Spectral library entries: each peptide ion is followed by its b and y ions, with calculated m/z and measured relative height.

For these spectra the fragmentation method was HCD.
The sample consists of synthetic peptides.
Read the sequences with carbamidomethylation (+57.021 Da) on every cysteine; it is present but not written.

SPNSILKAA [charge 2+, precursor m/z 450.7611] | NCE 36
161.092 71 y2
185.092 59 b2
289.187 100 y3
299.135 44 b3
386.167 35 b4
402.271 60 y4
407.245 32 y8++
499.251 12 b5
515.355 12 y5
602.387 25 y6
612.335 8 b6
716.430 31 y7
813.483 2 y8

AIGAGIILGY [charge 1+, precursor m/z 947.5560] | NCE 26
239.103 1 y2
242.150 2 b3
313.187 3 b4
352.187 5 y3
370.208 26 b5
465.271 16 y4
483.293 92 b6
578.355 16 y5
596.377 100 b7
635.376 4 y6
706.413 2 y7
709.461 38 b8
763.435 12 y8
766.482 13 b9

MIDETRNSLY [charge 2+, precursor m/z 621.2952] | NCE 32
182.081 13 y1
245.132 15 b2
295.165 3 y2
360.159 5 b3
430.700 2 b7++
474.216 4 b8++
652.341 5 y5
746.350 2 b6
753.389 19 y6
860.393 3 b7
882.432 16 y7
947.425 20 b8
997.458 100 y8
1060.509 10 b9
1110.543 15 y9

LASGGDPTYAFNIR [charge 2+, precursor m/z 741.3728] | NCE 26
175.119 4 y1
185.128 16 b2
272.160 6 b3
288.203 2 y2
329.182 1 b4
386.203 2 b5
402.246 6 y3
491.261 31 y8++
501.230 18 b6
548.775 2 y9++
549.314 11 y4
605.796 1 y11++
620.352 18 y5
649.312 16 y12++
684.831 7 y13++
699.331 1 b8
783.415 13 y6
862.394 2 b9
884.462 7 y7
981.515 100 y8
1096.542 10 y9
1153.564 8 y10
1210.585 15 y11
1297.617 22 y12
1368.654 2 y13

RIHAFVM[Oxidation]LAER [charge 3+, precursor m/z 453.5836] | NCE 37
175.119 56 y1
204.129 63 b3++
239.648 45 b4++
270.192 15 b2
304.162 9 y2
313.182 28 b5++
362.716 10 b6++
375.199 44 y3
407.251 90 b3
436.234 5 b7++
478.288 100 b4
488.283 59 y4
625.357 50 b5
635.318 20 y5
724.425 11 b6
734.387 6 y6
871.461 1 b7

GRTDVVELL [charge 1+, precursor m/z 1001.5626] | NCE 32
214.130 15 b2
245.186 4 y2
315.178 7 b3
430.204 100 b4
529.273 21 b5
628.341 14 b6
757.384 67 b7
870.468 29 b8